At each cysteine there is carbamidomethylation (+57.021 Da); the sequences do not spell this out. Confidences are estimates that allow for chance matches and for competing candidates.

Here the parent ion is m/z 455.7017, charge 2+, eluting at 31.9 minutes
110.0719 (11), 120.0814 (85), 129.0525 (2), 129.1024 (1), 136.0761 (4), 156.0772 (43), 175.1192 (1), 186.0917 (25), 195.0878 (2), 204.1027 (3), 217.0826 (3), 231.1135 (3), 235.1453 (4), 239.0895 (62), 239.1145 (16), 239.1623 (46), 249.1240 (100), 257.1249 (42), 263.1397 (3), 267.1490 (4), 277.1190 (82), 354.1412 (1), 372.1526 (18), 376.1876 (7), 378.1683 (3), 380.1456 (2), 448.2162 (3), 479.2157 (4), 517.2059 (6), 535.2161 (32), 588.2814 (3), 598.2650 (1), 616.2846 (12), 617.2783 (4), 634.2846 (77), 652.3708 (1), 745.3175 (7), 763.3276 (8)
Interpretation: FEVYDTH
Confidence: 99%
Theoretical neutral mass: 909.3868 Da
Precursor error: +2.2 ppm
Source protein: Copine-7 (CPNE7, Q9UBL6)
Taxon: Homo sapiens
Neutral mass: 909.389 Da
Residues the ladder does not order: none
Annotated peaks: imm. H (110.07), imm. F (120.08), imm. Y (136.08), y1 (156.08), internal-DT (217.08), internal-VY-CO (235.15), y2-H2O (239.11), a2 (249.12), y2 (257.12), internal-VY (263.14), b2 (277.12), y3-H2O (354.14), y3 (372.15), b3 (376.19), internal-VYD (378.17), internal-YDT (380.15), internal-VYDT (479.22), y4-H2O (517.21), y4 (535.22), y5 (634.28), y6-H2O (745.32), y6 (763.33)

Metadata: Species sampled: Homo sapiens. How were the ions fragmented? By HCD.